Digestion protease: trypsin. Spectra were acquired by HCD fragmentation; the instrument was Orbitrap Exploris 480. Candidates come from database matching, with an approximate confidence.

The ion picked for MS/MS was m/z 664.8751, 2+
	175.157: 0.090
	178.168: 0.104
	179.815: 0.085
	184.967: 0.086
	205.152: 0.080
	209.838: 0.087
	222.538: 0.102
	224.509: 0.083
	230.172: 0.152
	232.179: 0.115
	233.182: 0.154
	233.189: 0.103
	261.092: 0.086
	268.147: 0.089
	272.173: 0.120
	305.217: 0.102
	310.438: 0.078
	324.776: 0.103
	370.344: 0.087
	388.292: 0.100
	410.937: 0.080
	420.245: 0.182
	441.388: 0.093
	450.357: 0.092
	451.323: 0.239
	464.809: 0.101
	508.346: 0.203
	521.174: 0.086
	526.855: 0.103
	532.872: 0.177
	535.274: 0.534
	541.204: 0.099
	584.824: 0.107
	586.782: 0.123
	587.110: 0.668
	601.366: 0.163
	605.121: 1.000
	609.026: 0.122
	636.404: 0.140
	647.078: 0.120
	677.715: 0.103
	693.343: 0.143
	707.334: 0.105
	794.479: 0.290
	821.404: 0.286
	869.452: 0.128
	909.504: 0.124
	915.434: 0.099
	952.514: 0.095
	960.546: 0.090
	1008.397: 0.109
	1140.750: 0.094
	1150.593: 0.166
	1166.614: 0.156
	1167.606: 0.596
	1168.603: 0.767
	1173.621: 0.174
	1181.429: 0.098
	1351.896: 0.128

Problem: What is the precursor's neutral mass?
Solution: A neutral mass of 1327.736 Da follows from (m/z − 1.00728) × 2.

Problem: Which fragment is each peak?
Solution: y_1 +K(tmtpro) (451.32), y_2 +G (508.35), y_3 +Q (636.40), y_5 +SA (794.48), y_6 +D (909.50), b_1 +(tmtpro)-D (420.25), b_2 +D (535.27), b_4 +SA (693.34), b_5 +Q (821.40), whole tag (305.22)

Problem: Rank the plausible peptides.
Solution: {"(tmtpro)-DDSAQGK(tmtpro)": "very strong"}

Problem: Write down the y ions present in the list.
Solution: y1, y2, y3, y5 and y6.

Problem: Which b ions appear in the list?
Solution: b1, b2, b4 and b5.

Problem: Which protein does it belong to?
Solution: Transcription factor A, mitochondrial (Tfam, P40630), residues 174 to 180.